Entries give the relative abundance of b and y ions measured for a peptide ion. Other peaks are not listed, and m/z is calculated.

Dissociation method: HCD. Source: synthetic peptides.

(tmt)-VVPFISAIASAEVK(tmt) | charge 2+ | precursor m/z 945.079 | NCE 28
329.239:390 b1
376.276:160 y1
428.307:999 b2
475.344:110 y2
604.387:50 y3
672.428:80 b4
675.424:70 y4
731.429:50 y12++
762.456:90 y5
780.964:50 y13++
785.512:120 b5
833.493:160 y6
872.544:50 b6
943.581:70 b7
1017.614:50 y8
1056.666:90 b8
1104.646:140 y9
1127.703:50 b9
1214.735:20 b10
1217.730:40 y10
1285.772:10 b11
1461.851:599 y12
1513.883:30 b13
1560.920:110 y13

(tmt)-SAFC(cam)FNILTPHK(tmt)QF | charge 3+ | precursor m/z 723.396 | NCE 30
294.145:10 y2
317.202:30 b1
388.239:40 b2
394.734:180 y4++
443.261:639 y5++
493.785:120 y6++
550.327:50 y7++
606.869:20 y8++
651.403:210 y3
663.890:20 y9++
695.338:360 b4
759.392:20 b11++
788.462:190 y4
842.407:160 b5
885.514:999 y5
956.450:619 b6
986.562:320 y6
1069.534:320 b7
1099.646:180 y7
1182.618:130 b8
1212.730:20 y8
1283.666:150 b9
1326.773:10 y9

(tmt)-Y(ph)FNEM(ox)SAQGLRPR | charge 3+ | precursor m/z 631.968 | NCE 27
175.119:250 y1
214.640:80 y3++
271.182:70 y4++
272.172:589 y2
299.693:330 y5++
363.722:190 y6++
399.241:220 y7++
428.273:110 y3
442.757:310 y8++
516.274:999 y9++
580.796:270 y10++
598.378:130 y5
726.437:100 y6
734.311:270 b3
811.865:519 b11++
860.392:180 b12++
863.354:619 b4

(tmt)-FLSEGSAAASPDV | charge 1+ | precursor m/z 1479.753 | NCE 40
330.166:70 y3
377.239:999 b1
490.323:500 b2
577.355:280 b3
706.397:270 b4
763.419:380 b5
850.451:529 b6
921.488:330 b7
992.525:160 b8

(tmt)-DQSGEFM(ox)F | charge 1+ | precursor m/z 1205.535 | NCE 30
313.122:30 y2
345.197:420 b1
460.190:20 y3
473.256:360 b2
560.288:320 b3
617.309:200 b4
733.286:10 y6
746.352:999 b5
861.345:20 y7
893.420:779 b6
1040.456:210 b7

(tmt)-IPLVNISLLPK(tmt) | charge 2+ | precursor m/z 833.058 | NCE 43
343.254:549 b1
376.276:180 y1
440.307:60 b2
473.328:999 y2
553.391:120 b3
586.413:140 y3
652.460:70 b4
699.497:30 y4
766.502:100 b5
786.529:70 y5
879.586:30 b6
899.613:20 y6
966.619:40 b7
1013.656:20 y7
1079.703:20 b8
1322.861:10 y10

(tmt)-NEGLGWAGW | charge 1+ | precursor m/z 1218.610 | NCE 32
262.119:30 y2
344.213:240 b1
473.256:430 b2
530.277:519 b3
643.361:629 b4
700.383:999 b5
886.462:919 b6
957.499:739 b7
1014.521:370 b8

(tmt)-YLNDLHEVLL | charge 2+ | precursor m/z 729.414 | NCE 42
245.186:20 y2
393.234:100 b1
493.269:210 b6++
506.318:60 b2
557.790:130 b7++
620.361:70 b3
735.387:999 b4
848.472:619 b5